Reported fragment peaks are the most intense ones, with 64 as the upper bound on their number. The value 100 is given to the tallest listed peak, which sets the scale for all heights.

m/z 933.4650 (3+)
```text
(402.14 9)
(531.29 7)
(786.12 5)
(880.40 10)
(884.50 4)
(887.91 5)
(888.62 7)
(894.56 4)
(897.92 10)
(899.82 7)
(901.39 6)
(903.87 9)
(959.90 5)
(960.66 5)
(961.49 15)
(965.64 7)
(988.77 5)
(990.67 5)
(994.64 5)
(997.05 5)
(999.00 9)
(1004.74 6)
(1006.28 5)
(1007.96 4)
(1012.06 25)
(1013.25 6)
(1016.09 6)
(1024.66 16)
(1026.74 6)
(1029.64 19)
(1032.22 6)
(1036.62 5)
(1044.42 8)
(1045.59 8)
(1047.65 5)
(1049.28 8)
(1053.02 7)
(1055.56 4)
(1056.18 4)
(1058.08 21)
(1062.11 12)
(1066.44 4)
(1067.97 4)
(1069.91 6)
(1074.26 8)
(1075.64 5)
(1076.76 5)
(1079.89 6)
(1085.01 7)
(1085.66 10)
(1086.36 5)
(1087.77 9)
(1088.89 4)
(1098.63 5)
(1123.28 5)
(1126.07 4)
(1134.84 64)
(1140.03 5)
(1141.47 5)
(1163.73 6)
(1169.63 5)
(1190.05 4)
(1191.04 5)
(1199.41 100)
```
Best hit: DAGLKQLNDFLLDKSFIEGYEPSQA
Confidence in the match: 90%
Calculated mass: 2797.3810 Da
Precursor mass error: -2.8 ppm
Explained intensity: 37%
Bonds covered: 4 of 24
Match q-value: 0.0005
Protein: Elongation factor 1-beta (tef5, O74173)
Protein's organism: Schizosaccharomyces pombe
Ions assigned: 1199.41 (b21++); 1134.84 (b20++); 1024.66 (b18++); 880.40 (y8+); 402.14 (y4+); 903.87 (b16++ or b24+++); 1044.42 (b19-H2O++ or b19-NH3++); 531.29 (y5+)

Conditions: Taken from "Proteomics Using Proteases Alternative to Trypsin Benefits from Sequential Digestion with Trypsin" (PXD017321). Biological source: Schizosaccharomyces pombe OY26. Recorded for this sample: strain: oy26; material: whole cell lysate; extract: in-gel digest with AspN. Digest: Asp-N. Recorded with CID fragmentation (instrument: LTQ Orbitrap Elite). Fragment tolerance: 0.5 m/z.